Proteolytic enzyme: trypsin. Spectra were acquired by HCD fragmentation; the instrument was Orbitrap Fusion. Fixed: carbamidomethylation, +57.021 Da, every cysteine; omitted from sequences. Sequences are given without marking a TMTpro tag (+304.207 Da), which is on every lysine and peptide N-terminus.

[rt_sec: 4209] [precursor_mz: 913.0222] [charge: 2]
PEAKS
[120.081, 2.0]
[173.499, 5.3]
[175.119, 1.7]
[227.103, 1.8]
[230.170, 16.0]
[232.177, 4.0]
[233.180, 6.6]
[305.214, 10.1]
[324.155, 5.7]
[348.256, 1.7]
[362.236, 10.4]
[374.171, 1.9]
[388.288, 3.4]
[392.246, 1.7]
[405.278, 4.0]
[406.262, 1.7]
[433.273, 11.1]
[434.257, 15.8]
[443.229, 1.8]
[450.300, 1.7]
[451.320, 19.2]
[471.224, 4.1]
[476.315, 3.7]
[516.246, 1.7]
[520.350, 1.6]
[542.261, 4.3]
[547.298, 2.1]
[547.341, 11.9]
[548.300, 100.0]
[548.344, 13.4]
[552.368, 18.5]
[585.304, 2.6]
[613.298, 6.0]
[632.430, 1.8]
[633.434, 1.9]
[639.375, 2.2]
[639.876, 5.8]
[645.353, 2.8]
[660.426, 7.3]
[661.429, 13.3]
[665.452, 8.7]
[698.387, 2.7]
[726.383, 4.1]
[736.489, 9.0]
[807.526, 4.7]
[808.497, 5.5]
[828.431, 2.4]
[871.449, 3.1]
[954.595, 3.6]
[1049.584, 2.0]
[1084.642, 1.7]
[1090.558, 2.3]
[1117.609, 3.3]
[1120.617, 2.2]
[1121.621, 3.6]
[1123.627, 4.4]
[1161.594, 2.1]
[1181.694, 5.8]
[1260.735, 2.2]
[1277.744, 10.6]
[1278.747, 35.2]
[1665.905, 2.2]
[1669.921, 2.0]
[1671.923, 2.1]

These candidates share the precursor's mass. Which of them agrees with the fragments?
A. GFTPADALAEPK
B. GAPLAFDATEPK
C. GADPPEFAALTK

C (GADPPEFAALTK). Matched fragment ions of the b and y series: 2 for A, 3 for B and 13 for C.

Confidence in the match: 99%
Annotation: {"Imm-F": 120.081, "int PE": 227.103, "whole tag": 305.214, "int PPE": 324.155, "b1": 362.236, "int PEF": 374.171, "a2": 405.278, "b2": 433.273, "y1": 451.320, "int PPEF": 471.224, "int PEFAA": 516.246, "int PPEFA": 542.261, "b3": 548.300, "y2": 552.368, "int PPEFAA": 613.298, "y9 2+": 639.375, "b4": 645.353, "y3": 665.452, "y4": 736.489, "y5": 807.526, "b6": 871.449, "y6": 954.595, "y9": 1277.744}